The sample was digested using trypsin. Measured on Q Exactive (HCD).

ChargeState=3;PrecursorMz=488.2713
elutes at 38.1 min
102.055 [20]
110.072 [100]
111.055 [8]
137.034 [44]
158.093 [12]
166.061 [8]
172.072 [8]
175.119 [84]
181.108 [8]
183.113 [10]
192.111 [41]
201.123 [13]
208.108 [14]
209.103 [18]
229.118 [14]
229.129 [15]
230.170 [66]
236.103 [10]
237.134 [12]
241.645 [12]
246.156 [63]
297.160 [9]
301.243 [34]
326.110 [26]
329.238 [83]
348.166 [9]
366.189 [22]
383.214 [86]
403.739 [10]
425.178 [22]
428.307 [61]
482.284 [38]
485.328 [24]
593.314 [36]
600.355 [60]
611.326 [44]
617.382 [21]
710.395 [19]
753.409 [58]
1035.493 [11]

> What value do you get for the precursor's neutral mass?
The m/z less the proton mass (1.00728), all multiplied by 3, is 1461.792 Da.

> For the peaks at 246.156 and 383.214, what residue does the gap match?
Between the peaks lies a gap of 137.058, matching histidine (H), for which the residue mass is 137.059.

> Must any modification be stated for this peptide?
Yes; a TMT 6/10/11-plex tag on the N-terminus and oxidation on H5.

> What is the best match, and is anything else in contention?
(+229.16)-VVGDH(+15.99)VEVHAR
Reliability: 0.90

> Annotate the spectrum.
y1	175.119
y2	246.156
y3	383.214
y3++	192.111
y4	482.284
y4++	241.645
y5	611.326
y6	710.395
y9	1035.493
b1	329.238
b2	428.307
b3	485.328
b4	600.355
b5	753.409
y1-NH3	158.093
y2-NH3	229.129
y3-NH3	366.189
y5-H2O	593.314
y5-H2O++	297.160
a1	301.243
HA-CO internal	181.108
VE-CO internal	201.123
HA internal	209.103
VE internal	229.118
VH internal	237.134
GDH(+15.99) internal	326.110
VGDH(+15.99) internal	425.178
imm(E)	102.055
imm(H)	110.072
cleaved tag	230.170

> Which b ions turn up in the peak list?
b1, b2, b3, b4 and b5.

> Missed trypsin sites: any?
No.

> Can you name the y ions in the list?
y1, y2, y3, y4, y5, y6 and y9.

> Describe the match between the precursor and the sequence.
Error +2.0 ppm vs. calculated m/z 488.2703.